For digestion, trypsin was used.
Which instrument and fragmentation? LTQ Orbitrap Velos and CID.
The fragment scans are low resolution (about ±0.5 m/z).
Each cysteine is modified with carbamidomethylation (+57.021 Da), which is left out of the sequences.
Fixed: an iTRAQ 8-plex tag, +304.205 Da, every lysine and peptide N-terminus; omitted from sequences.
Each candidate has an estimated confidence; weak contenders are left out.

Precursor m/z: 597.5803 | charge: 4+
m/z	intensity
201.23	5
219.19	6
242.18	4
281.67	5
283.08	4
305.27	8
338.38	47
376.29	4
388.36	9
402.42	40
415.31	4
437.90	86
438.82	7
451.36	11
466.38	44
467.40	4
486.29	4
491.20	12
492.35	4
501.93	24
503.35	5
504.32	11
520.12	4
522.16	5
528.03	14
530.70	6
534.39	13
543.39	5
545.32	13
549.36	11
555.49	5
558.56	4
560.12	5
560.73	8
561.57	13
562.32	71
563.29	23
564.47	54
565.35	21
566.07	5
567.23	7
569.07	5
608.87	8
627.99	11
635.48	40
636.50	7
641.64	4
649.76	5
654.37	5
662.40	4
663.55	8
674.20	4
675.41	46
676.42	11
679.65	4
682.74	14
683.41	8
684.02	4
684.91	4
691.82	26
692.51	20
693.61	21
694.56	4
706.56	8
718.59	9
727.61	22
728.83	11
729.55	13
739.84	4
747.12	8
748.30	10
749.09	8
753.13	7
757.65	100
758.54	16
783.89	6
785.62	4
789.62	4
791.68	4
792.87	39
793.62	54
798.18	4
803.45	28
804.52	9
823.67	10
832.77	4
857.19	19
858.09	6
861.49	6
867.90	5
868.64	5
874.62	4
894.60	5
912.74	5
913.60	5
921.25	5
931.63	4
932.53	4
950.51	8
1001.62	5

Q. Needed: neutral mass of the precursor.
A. The neutral mass is 2386.292 Da, from (m/z − 1.00728) × 4.

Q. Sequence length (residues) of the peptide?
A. 18 amino acid residues.

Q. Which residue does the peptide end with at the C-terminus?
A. Leucine or isoleucine, L/I.

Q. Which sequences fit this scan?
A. ADALQAGASQFETSAAKL (confident, 99%)

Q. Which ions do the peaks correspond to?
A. 338.38 b4 2+; 376.29 b1; 402.42 b5 2+; 437.90 b6 2+; 466.38 b7 2+; 491.20 b2; 492.35 b2 13C; 501.93 b8 2+; 534.39 a3; 545.32 b9 2+; 562.32 b3; 563.29 b3 13C; 564.47 y2; 565.35 y2 13C; 635.48 y3; 636.50 y3 13C; 675.41 b4; 676.42 b4 13C; 682.74 b11 2+; 693.61 y10 2+; 706.56 y4; 757.65 y12 2+; 792.87 y13 2+; 793.62 y5; 803.45 b5; 804.52 b5 13C; 857.19 y14 2+; 874.62 b6; 894.60 y6; 931.63 b7